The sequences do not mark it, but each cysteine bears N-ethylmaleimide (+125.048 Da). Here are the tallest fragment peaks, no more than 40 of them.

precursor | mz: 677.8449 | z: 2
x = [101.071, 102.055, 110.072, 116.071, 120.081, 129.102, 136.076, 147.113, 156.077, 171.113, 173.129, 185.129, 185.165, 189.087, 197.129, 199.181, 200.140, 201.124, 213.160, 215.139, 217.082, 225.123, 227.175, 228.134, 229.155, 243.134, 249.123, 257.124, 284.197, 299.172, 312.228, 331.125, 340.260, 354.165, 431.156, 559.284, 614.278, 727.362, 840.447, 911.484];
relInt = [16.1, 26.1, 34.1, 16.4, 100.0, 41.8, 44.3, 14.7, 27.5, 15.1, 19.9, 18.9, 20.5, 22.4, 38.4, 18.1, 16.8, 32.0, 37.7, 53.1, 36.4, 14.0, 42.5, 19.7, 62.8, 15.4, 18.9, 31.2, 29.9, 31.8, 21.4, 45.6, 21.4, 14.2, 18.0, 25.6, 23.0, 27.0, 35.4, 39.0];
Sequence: SENLALIEEVTH
Probability correct: 99%
Other contenders: none
Molecular formula: C58H95N15O22; Calculated monoisotopic mass: 1353.6776 Da; Error: -1.7 ppm; Explained intensity: 32%; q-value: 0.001; Protein match: Uterine Lumin Expressed/locailized (ule-2, Q067X2); Residues: 57-68; Protein's organism: Caenorhabditis elegans; Neutral mass: 1353.675 Da; Cleavage: one end was not made by the enzyme; Order taken from the database: S1-E2, E8-V10
Fragment annotation: 102.055 = imm. E, 110.072 = imm. H, 156.077 = y1, 189.087 = a2, 217.082 = b2, 257.124 = y2, 299.172 = internal NLA, 331.125 = b3, 614.278 = y5, 727.362 = y6, 840.447 = y7, 911.484 = y8

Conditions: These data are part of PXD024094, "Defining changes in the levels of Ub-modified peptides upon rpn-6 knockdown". Biological source: Caenorhabditis elegans. Recorded for this sample: material: whole worms; genotype: wild type; time: day 5 of adulthood; extract: diGly (K-ε-GG) peptide enrichment; treatment: vector RNAi (control). The digest was prepared with trypsin. Tandem mass spectra were obtained on Q Exactive HF by means of HCD fragmentation.